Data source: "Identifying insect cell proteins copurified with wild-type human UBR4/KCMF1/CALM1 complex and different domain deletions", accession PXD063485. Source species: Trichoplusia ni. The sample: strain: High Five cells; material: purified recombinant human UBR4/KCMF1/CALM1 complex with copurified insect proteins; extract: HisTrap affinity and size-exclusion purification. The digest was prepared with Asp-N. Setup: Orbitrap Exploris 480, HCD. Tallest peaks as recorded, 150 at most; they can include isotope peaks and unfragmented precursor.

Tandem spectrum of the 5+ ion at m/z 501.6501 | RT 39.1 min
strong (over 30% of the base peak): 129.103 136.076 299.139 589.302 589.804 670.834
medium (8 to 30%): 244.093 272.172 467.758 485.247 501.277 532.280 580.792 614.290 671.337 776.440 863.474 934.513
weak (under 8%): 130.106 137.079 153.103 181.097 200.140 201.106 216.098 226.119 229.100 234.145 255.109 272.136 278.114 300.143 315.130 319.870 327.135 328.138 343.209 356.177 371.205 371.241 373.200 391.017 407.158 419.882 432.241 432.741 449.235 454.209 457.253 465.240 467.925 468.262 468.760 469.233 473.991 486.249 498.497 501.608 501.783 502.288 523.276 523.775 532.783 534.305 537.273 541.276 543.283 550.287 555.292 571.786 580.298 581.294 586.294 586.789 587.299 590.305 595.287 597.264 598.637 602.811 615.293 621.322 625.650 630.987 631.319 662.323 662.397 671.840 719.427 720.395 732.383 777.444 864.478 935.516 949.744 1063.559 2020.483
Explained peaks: [(234.145, "y2 +KS"), (449.235, "y4 +TN"), (550.287, "y5 +T"), (621.322, "y6 +A"), (720.395, "y7 +V"), (373.200, "y11³⁺"), (602.811, "y12²⁺ +S"), (732.383, "y14²⁺ +KM"), (598.637, "y17³⁺ +MQA"), (630.987, "y18³⁺ +P"), (272.136, "b2 +DR"), (371.205, "b3 +V"), (485.247, "b4 +N"), (614.290, "b5 +E"), (356.177, "b6²⁺ +P"), (532.280, "y5-H2O"), (255.109, "b2-NH3"), (597.264, "b5-NH3"), (299.139, "b5-NH3²⁺"), (343.209, "a3"), (457.253, "a4"), (586.294, "a5"), (486.249, "b4 13C"), (587.299, "a5 13C"), (615.293, "b5 13C"), (631.319, "y18³⁺ 13C")]
Leading candidate: DRVNEPMQAKMSPGDKVATTNKS [very strong]
Mods: none | Molecular formula: C102H174N32O37S2 | Bonds covered: 13 of 22 | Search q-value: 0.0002